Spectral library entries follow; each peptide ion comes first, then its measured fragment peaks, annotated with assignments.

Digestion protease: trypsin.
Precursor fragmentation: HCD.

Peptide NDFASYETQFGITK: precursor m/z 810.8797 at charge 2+
105.319	3	?
109.390	4	?
115.863	3	?
120.066	3	?
120.080	35	immonium F
129.100	5	y1-H2O
136.074	5	immonium Y
138.281	4	?
147.112	9	y1
178.234	9	?
178.266	16	?
184.072	12	?
201.124	9	?
202.081	14	a2
213.161	5	?
219.114	7	internal-FA
230.076	68	b2
243.910	5	?
248.160	21	y2
306.150	5	?
318.107	9	?
359.138	13	b3-H2O
360.122	15	b3-NH3
377.145	100	b3
418.264	25	y4
448.172	10	?
535.220	8	b5
565.330	30	y5
566.356	6	?
662.272	7	?
669.260	6	?
676.365	11	y6-NH3
693.384	9	y6
698.008	9	?
734.402	6	?
735.054	6	?
794.438	34	y7
795.430	15	?
905.458	8	y8-H2O
923.481	41	y8
1086.547	42	y9
1155.557	10	y10-H2O
1173.578	81	y10
1244.610	61	y11
1391.674	11	y12
1392.646	7	?
Certainty: almost certain, 99%